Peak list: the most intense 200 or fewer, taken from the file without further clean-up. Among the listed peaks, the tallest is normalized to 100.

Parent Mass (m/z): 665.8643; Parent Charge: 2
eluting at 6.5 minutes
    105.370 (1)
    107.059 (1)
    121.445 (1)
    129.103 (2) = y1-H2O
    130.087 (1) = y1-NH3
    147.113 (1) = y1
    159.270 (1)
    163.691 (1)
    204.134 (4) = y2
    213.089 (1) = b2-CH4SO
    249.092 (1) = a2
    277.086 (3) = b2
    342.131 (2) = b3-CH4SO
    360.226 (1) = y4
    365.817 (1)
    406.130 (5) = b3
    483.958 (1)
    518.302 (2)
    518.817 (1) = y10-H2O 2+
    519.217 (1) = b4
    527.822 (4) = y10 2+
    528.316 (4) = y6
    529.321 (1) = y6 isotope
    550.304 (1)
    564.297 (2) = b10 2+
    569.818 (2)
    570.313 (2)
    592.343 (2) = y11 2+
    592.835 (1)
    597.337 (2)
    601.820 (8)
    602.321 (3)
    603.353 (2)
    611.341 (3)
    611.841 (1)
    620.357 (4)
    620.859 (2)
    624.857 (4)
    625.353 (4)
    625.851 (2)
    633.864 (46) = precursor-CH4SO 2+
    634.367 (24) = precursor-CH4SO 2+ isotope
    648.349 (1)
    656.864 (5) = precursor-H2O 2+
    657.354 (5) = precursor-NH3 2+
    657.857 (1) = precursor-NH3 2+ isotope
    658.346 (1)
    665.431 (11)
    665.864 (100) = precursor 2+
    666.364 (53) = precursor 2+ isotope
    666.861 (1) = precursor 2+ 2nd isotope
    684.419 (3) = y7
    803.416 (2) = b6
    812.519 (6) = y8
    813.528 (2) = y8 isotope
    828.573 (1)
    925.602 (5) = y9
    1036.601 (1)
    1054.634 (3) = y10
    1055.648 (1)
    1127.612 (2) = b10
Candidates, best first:
1. M(+15.99)EEIKRPAGVGK (prob. 99%)
Modifications: oxidation on M1
Chemical formula: C56H99N17O18S
Intensity explained: 81%
Backbone bonds with an ion: 9 of 11
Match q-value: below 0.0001
Stretches of unproven order: P7-A8, G9-V10

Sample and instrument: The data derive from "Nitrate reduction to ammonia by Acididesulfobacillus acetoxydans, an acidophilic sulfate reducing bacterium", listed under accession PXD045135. The sample was prepared from Acididesulfobacillus acetoxydans. Recorded for this sample: strain: DSM 29876; material: cells; medium: anoxic basal medium with glycerol and yeast extract; time: mid-exponential phase; treatment: nitrate as electron acceptor (20 mM nitrate). enzyme=trypsin. Instrument = Orbitrap Exploris 480; fragmentation = HCD.